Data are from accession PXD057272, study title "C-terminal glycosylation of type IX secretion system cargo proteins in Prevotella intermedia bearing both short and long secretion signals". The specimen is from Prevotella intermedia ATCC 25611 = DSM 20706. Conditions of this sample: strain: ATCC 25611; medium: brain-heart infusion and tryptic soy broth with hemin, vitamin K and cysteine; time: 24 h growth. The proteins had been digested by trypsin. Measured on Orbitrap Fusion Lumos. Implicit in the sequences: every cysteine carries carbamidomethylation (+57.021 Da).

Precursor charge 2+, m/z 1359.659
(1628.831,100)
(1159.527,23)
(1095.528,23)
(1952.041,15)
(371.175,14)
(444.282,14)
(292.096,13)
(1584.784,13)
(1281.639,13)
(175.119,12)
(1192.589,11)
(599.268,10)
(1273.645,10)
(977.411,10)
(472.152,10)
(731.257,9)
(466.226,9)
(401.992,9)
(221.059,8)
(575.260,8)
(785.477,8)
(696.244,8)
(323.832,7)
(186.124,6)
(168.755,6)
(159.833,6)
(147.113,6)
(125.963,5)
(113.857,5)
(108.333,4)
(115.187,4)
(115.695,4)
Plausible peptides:
- M(+31.99)GATDVCPLIPVAGITLEECAELAR 0.40
Observed mass: 2717.303 Da
Fragment ions:
y1 175.119
y18 1952.041
b2 221.059
b3 292.096
b9 977.411
b16 1628.831
int CPL 371.175